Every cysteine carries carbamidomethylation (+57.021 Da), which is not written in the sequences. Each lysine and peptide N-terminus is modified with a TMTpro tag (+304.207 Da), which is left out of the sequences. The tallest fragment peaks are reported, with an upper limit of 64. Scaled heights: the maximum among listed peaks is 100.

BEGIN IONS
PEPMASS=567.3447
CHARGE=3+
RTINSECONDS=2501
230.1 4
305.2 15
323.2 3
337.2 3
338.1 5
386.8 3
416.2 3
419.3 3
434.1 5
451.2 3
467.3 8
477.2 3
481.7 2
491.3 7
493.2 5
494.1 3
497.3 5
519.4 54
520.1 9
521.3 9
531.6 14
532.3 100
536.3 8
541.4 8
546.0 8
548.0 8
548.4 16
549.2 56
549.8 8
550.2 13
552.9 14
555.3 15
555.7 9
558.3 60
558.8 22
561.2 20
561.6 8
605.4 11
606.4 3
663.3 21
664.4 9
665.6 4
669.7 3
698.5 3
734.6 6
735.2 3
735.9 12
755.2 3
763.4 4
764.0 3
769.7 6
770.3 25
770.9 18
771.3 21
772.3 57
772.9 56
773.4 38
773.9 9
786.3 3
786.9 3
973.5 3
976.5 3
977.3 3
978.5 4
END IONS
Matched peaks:
* 451.2 = y1
* 519.4 = y4++
* 548.4 = b3 or b5++
* 561.6 = prec-H2O+++
* 605.4 = y3 or y6++
* 663.3 = b4
* 664.4 = b4 isotope
Assignment: GEGDKPGK (0.90)
Chemical formula: C56[13C]21H129N13[15N]6O22
Calculated mass: 1699.0086 Da
Mass error: +2.1 ppm
Backbone bonds with an ion: 2 of 7
Source protein: Neutral metalloproteinase (KY5_2644, A0A291Q7R8)
Species: Streptomyces formicae
Precursor neutral mass: 1699.012 Da
Residues the ladder does not order: G1-D4, K5-G7

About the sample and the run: Species: Streptomyces formicae. Sample conditions: material: whole-cell biomass; medium: SFM agar; time: 5 days growth. Protein cleavage by trypsin. The fragmentation method was CID, and the measurements were made on Orbitrap Eclipse. Low-resolution MS/MS; allow 0.5 m/z on fragment masses.